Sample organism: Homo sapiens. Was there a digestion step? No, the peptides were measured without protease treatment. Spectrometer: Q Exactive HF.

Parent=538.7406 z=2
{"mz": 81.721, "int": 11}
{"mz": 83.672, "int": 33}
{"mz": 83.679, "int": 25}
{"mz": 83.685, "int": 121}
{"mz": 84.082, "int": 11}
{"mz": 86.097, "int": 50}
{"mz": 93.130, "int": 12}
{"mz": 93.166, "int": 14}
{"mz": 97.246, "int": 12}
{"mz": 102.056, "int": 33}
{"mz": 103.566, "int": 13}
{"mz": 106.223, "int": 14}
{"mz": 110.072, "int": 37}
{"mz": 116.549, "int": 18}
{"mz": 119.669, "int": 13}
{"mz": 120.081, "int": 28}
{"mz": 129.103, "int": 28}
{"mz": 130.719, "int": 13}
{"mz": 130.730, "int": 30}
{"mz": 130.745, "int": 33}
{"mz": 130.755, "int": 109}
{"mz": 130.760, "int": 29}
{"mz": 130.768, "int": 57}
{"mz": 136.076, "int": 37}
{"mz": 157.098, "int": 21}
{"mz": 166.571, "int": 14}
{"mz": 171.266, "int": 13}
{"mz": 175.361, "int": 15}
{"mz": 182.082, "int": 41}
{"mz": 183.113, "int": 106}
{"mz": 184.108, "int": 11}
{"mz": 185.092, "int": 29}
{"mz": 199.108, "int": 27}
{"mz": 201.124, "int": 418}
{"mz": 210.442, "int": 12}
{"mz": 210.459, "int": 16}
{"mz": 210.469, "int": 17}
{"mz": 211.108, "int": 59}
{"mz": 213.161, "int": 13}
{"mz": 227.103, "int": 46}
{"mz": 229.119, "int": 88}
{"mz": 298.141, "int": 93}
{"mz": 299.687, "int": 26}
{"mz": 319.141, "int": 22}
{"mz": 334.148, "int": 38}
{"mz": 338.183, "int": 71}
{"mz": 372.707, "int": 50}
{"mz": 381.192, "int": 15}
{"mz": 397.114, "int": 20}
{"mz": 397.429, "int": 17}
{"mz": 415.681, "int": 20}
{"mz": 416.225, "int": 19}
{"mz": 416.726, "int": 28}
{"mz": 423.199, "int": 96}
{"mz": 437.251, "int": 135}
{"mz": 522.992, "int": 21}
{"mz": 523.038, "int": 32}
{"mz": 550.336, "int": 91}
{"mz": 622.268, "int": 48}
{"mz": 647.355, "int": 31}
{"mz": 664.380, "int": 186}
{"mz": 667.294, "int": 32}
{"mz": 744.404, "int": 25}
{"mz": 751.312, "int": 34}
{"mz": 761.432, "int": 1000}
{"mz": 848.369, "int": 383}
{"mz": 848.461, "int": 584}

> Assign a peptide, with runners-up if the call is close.
DIPETCVHY
Probability: 98%

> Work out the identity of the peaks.
86.097 = imm(L/I); 102.056 = imm(E); 110.072 = imm(H); 136.076 = imm(Y); 182.082 = y1; 201.124 = a2; 211.108 = b2-H2O; 229.119 = b2; 319.141 = y2; 415.681 = y7-H2O^2; 622.268 = y5; 667.294 = int PETCVH; 751.312 = y6; 848.369 = y7

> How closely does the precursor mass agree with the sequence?
We calculate m/z 538.7395, so the error is +2.0 ppm.